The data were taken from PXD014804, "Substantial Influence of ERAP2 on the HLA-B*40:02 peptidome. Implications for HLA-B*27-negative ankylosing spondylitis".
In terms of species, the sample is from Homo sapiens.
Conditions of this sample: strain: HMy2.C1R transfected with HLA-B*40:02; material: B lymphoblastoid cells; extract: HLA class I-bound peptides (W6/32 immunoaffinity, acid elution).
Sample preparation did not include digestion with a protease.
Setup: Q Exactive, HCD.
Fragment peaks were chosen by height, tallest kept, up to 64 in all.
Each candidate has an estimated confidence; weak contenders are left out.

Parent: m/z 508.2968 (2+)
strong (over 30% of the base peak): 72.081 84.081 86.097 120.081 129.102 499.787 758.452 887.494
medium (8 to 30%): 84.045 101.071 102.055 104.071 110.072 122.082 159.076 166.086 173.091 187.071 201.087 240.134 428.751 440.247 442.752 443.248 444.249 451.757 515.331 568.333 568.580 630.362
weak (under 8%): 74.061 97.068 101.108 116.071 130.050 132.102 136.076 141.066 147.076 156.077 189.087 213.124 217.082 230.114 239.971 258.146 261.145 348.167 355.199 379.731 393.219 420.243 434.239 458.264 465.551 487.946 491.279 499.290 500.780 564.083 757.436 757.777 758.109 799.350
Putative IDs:
1) KEKDRQVL (0.85)
2) something unlisted (0.15)
PTMs: none | Molecular formula: C43H78N14O14 | Theoretical neutral mass: 1014.5822 Da | Neutral mass: 1014.579 Da | Residues the ladder does not order: R5-Q6
Marked peaks: y1 132.102 | y4 515.331 | y5 630.362 | y6 758.452 | y6++ 379.731 | y7 887.494 | y7++ 444.249 | b2 258.146 | b6++ 393.219 | b7++ 442.752 | b2-H2O 240.134 | b7-NH3++ 434.239 | a1 101.108 | prec-H2O++ 499.290 | prec-NH3++ 499.787 | imm(V) 72.081 | imm(E-H2O) 84.045 | imm(K-NH3) 84.081 | imm(L/I) 86.097 | imm(Q) 101.071 | imm(E) 102.055